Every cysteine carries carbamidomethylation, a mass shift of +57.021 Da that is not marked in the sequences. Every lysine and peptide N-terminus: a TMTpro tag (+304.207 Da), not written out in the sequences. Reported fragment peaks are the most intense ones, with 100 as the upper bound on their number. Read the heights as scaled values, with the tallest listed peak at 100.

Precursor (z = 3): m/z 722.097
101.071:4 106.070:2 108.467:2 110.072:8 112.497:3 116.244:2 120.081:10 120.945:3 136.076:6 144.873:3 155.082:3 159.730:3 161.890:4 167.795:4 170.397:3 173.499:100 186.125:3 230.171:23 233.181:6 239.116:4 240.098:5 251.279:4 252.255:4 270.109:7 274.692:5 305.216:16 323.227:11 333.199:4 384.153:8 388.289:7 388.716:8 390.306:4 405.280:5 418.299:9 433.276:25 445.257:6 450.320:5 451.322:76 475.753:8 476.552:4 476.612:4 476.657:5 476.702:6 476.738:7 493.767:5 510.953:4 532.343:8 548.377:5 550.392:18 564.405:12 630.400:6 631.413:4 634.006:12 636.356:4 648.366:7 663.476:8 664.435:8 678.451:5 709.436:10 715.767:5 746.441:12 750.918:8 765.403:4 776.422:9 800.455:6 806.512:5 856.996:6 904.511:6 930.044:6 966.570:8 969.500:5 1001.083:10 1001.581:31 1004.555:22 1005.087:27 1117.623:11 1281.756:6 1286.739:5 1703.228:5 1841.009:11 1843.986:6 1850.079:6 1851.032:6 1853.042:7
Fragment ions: y1 +K (451.322), y2 +V (550.392), y3 +Q (678.451), y4 +Q (806.512), b1 +Q (433.276), b3 +SQ (648.366), b4 +Q (776.422), b7 +LDL (1117.623), a1 (405.280), imm. Q (101.071), whole tag (305.216)
Candidate: QSQQLDLLQQQVK (confidence 0.90)
Elemental formula: C82[13C]14H164N22[15N]4O29; Cleavages seen: 8 of 12; Protein's organism: Mus musculus; Neutral mass: 2163.269 Da

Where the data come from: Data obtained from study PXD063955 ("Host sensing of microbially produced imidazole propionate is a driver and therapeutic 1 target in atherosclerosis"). This one is from Mus musculus. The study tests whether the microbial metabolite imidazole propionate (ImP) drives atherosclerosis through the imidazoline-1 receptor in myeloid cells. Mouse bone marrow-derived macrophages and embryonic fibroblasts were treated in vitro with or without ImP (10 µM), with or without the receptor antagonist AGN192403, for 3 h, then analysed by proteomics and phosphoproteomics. Protease for the digest: trypsin. Fragmentation: HCD; instrument: Orbitrap Fusion.